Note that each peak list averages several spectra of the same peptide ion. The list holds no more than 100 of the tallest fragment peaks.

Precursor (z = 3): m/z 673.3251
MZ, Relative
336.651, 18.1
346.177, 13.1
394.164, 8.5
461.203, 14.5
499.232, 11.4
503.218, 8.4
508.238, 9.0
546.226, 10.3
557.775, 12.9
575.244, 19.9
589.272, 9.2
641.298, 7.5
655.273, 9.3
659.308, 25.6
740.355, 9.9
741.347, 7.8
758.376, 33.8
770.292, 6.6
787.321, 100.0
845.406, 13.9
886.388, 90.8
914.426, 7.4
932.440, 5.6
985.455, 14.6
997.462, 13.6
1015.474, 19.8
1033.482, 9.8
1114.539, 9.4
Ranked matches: {"GVTC(+57.02)QLVSSTVVDPNN(+0.98)GNR": "fairly high, 95%"}
PTMs: carbamidomethylation on C4 and deamidation on N16
Chemical formula: C81H136N26O32S
Theoretical neutral mass: 2016.9535 Da
Identified fragments:
  336.651 y6++
  346.177 y3
  394.164 y7++
  461.203 y4
  503.218 internal TC(+57.02)QL
  546.226 b5
  575.244 y5
  641.298 b6-H2O
  655.273 y6-NH3
  659.308 b6
  741.347 b7-NH3
  758.376 b7
  770.292 y7-NH3
  787.321 y7
  845.406 b8
  886.388 y8
  914.426 b9-H2O
  932.440 b9
  985.455 y9
  1015.474 b10-H2O
  1033.482 b10
  1114.539 b11-H2O

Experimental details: Sample: Zea mays. The peptide ions were fragmented by CID.